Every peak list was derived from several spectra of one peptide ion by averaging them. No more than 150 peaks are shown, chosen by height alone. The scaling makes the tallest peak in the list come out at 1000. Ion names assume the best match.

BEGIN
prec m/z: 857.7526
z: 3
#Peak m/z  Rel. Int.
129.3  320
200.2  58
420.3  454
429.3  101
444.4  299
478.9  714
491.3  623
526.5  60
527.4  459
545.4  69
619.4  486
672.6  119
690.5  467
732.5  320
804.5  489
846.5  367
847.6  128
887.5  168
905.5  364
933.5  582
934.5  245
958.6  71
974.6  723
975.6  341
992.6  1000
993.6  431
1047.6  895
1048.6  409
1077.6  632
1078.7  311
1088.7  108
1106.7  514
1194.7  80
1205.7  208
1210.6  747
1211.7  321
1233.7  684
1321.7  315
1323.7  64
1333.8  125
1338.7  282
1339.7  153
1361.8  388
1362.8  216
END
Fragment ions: 420.3 (y4+); 491.3 (y5+ +A); 619.4 (y6+ +Q); 732.5 (y7+ +L); 846.5 (y8+ +N); 933.5 (y9+ +S); 1047.6 (y10+ +N); 1210.6 (y11+ +Y); 1338.7 (y12+ +Q); 527.4 (b4+); 690.5 (b5+ +Y); 804.5 (b6+ +N); 905.5 (b7+ +T); 992.6 (b8+ +S); 1233.7 (b10+ +LQ); 1361.8 (b11+ +Q); 887.5 (b7-H2O+); 444.4 (b7-H2O++); 974.6 (b8-H2O+); 1088.7 (b9-NH3+); 672.6 (b11-H2O++); 1205.7 (a10+); 129.3 (a1+ or y1-H2O+); 847.6 (y8+ isotope); 934.5 (y9+ isotope); 975.6 (b8-H2O+ isotope); 993.6 (b8+ isotope); 1048.6 (y10+ isotope); 1211.7 (y11+ isotope); 1339.7 (y12+ isotope); 1362.8 (b11+ isotope)
Top candidate: RLQEYNTSLQQYNSNLQADASK
Confidence in the match: secure
Modified residues: none | Molecular formula: C108H171N33O40 | Explained intensity: 80% | Backbone bonds with an ion: 14 of 21

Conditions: The sample derives from Zea mays. Note that fragmentation was by HCD. Fragment tolerance: 0.5 m/z.